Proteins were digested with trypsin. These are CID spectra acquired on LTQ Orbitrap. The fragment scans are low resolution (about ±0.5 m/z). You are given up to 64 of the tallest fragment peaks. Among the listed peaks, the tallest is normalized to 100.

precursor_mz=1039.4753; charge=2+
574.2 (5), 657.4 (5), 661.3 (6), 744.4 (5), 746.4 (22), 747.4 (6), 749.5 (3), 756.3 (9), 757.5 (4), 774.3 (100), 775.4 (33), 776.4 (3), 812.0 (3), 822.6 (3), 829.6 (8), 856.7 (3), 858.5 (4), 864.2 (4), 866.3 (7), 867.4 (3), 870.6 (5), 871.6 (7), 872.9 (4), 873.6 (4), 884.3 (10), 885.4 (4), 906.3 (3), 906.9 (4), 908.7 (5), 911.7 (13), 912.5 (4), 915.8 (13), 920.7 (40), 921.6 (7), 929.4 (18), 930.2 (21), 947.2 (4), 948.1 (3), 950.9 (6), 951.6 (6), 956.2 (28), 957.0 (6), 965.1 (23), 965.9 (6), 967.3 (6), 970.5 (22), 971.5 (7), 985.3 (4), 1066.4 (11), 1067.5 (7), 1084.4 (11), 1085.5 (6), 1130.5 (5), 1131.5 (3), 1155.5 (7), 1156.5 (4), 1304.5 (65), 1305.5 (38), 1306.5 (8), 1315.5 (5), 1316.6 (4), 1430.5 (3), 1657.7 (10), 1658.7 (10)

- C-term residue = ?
  M, that is, methionine.

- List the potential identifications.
  RQEC(cam)SIPVC(cam)GQDQVTVAM (confidence 99%)

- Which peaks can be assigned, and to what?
  774.3 -> b6, 1304.5 -> y12, 1305.5 -> y12 13C, 775.4 -> b6 13C, 965.1 -> b17++, 746.4 -> a6, 970.5 -> b8, 929.4 -> b16++, 1657.7 -> b14, 1658.7 -> b14 13C, 756.3 -> b6-H2O, 971.5 -> b8 13C, 661.3 -> b5, 1315.5 -> b11, 574.2 -> b4, 1130.5 -> b9, 757.5 -> b6-H2O 13C, 1316.6 -> b11 13C, 1430.5 -> b12, 1131.5 -> b9 13C

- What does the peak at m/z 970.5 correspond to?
  The peak at m/z 970.5 is assigned to b8, which represents the first 8 residues (RQECSIPV), charge 1+.

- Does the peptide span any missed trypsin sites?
  The enzyme failed to cut after R1, giving a count of 1.

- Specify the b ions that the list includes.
  b4, b5, b6, b8, b9, b11, b12, b14, b16 and b17.